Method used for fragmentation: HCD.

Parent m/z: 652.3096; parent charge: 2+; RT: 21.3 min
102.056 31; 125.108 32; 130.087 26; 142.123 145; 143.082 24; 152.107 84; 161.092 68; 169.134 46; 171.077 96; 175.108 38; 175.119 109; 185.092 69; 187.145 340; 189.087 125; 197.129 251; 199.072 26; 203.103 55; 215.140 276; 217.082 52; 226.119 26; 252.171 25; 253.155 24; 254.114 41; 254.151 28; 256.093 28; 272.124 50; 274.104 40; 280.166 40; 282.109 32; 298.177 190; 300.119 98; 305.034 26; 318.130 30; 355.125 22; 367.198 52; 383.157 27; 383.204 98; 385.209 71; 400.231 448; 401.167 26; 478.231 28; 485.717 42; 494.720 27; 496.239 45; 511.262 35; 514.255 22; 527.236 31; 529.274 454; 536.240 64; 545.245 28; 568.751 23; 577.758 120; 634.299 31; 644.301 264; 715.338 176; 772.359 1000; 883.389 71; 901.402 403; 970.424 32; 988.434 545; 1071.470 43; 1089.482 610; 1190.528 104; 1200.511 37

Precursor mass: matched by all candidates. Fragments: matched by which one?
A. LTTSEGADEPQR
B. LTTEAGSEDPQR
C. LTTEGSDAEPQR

A. b and y ions that find a matching peak: 13 for A, 9 for B and 10 for C.

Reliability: very high, 99%
Ion assignments:
ion	m/z
y1	175.12
y3	400.23
y4	529.27
y5	644.30
y6	715.34
y7	772.36
y8	901.40
y9	988.43
y9^2	494.72
y10	1089.48
y10^2	545.25
y11	1190.53
b2	215.14
y3-NH3	383.20
y4-H2O	511.26
y8-H2O	883.39
y9-H2O	970.42
y9-H2O^2	485.72
y10-H2O	1071.47
y10-H2O^2	536.24
b2-H2O	197.13
b3-H2O	298.18
b4-H2O	385.21
b5-H2O	514.26
a2	187.15
TS-CO internal	161.09
TS-H2O internal	171.08
TT-CO internal	175.11
TT-H2O internal	185.09
TS internal	189.09
SE-H2O internal	199.07
TT internal	203.10
SE internal	217.08
PQ internal	226.12
SEG-H2O internal	256.09
SEG internal	274.10
TSE-H2O internal	300.12
TSE internal	318.13
imm. E	102.06